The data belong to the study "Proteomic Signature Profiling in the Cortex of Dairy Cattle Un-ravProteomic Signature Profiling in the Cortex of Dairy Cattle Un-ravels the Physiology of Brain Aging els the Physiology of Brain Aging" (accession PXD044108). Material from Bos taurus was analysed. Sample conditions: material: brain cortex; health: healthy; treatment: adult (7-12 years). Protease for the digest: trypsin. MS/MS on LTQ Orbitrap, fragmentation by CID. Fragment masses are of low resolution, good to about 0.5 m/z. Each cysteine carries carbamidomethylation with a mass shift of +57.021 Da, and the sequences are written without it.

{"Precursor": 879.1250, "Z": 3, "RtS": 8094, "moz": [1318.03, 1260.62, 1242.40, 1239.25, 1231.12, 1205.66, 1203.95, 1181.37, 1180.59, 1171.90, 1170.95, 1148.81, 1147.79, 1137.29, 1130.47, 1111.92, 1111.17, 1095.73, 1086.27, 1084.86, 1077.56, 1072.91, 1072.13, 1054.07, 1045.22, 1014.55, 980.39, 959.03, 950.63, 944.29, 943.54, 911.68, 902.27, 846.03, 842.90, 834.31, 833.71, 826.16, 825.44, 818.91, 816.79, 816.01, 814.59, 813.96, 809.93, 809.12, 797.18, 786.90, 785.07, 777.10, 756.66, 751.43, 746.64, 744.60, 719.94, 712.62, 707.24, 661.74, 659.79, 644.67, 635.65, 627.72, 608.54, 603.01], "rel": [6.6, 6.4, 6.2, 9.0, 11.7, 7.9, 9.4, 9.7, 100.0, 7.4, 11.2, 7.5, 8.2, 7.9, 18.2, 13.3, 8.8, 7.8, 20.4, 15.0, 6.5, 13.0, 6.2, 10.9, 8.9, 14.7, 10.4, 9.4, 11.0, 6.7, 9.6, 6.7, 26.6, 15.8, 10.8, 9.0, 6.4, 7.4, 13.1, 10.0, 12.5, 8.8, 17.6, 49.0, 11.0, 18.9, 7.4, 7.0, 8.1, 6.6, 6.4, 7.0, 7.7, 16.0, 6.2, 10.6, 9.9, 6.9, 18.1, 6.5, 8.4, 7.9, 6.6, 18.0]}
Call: no reliable match